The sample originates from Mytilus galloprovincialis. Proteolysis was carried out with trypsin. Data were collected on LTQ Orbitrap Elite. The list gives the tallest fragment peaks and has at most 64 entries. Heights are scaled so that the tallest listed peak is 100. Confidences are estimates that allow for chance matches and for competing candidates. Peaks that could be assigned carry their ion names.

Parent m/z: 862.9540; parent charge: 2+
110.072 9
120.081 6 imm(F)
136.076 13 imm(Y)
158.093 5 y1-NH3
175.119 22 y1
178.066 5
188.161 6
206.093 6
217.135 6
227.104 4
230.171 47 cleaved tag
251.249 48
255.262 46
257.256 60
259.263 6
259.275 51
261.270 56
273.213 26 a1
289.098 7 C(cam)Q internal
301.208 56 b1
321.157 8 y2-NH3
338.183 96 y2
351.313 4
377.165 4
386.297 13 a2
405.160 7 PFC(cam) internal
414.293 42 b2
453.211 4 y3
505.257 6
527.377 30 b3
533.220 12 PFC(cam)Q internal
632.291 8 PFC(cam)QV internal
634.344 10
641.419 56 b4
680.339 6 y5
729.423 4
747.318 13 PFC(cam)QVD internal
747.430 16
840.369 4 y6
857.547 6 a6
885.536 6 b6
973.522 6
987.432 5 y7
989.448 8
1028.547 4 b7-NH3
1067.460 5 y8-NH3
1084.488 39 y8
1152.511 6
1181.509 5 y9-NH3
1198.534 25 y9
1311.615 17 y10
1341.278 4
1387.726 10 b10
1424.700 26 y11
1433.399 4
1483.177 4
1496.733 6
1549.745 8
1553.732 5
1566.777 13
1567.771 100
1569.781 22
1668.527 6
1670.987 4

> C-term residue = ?
Arginine, i.e. R.

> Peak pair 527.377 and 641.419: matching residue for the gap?
The residue matching the gap of 114.042 is asparagine (N), residue mass 114.043.

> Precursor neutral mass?
From (m/z − 1.00728) × 2 we get 1723.893 Da.

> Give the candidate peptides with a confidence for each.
{"(tmt)-AILNPFC(cam)QVDYR": "99%"}

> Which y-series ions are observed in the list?
y1, y2, y3, y5, y6, y7, y8, y9, y10 and y11.

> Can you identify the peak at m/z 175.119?
m/z 175.119 represents y1, namely the last residue (R), charge 1+.

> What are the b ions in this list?
b1, b2, b3, b4, b6 and b10.